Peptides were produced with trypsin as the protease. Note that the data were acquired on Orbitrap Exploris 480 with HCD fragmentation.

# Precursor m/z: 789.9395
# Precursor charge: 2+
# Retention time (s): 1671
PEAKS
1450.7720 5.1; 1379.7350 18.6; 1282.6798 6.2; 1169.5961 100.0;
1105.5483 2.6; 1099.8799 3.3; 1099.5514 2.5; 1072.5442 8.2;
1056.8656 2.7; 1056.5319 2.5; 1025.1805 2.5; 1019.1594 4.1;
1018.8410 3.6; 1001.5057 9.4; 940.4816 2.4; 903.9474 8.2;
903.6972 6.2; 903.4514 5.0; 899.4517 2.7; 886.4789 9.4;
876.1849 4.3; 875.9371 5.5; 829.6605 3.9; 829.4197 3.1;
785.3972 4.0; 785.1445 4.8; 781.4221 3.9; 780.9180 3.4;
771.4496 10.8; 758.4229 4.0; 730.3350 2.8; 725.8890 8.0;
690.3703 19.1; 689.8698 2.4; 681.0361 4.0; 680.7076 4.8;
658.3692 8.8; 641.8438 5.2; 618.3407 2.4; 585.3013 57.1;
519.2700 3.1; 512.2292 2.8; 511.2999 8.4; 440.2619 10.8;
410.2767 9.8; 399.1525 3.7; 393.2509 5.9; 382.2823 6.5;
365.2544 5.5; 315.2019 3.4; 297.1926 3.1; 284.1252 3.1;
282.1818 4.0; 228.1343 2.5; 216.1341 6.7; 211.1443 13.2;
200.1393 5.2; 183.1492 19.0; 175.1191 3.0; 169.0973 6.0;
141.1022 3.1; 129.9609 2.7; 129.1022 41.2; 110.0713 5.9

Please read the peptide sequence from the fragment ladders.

The precursor appears at m/z 789.9395 with charge 2+; its neutral mass is 1577.864 Da.

y ladder as read from the C-terminus, with water plus a proton (19.018) as the base:
y1 175.1191: +156.1013 = R
y 440.2619: +265.1428 = maybe H + K; order not shown
y 511.2999: +71.0380 = A
y 658.3692: +147.0693 = F
y 771.4496: +113.0804 = L/I
y 886.4789: +115.0293 = D
y 1001.5057: +115.0268 = D
y 1072.5442: +71.0385 = A
y 1169.5961: +97.0519 = P
y 1282.6798: +113.0837 = L/I
y 1379.7350: +97.0552 = P
y 1450.7720: +71.0370 = A
Difference between MH+ and the last y ion: 128.10 = K

Reading from the N-terminal end, the b series starts at a proton (1.007):
b2 200.1393: +199.1320 = maybe A + K; order not shown
b3 297.1926: +97.0533 = P
b4 410.2767: +113.0841 = L/I

The steps fix KAPLPADDLFA[gap 265.1428]R, where a mass stands for residues that they leave open. Read L as L or I.

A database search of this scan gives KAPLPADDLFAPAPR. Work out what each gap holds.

Gap 265.1428 -> PAP (265.143)
Whole peptide: calculated 1577.857 Da, measured 1577.864.

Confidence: 0.99
Fragment assignments: 141.1022 [AP-CO internal]; 169.0973 [AP internal]; 175.1191 [y1]; 183.1492 [PL-CO internal]; 200.1393 [b2]; 211.1443 [PL internal]; 282.1818 [APL internal]; 284.1252 [PAD internal]; 297.1926 [b3]; 382.2823 [a4]; 393.2509 [b4-NH3]; 399.1525 [PADD internal]; 410.2767 [b4]; 440.2619 [y4]; 511.2999 [y5]; 585.3013 [y11++]; 641.8438 [y12++]; 658.3692 [y6]; 690.3703 [y13++]; 725.8890 [y14++]; 771.4496 [y7]; 781.4221 [parent-NH3++]; 886.4789 [y8]; 1001.5057 [y9]; 1072.5442 [y10]; 1169.5961 [y11]; 1282.6798 [y12]; 1379.7350 [y13]; 1450.7720 [y14]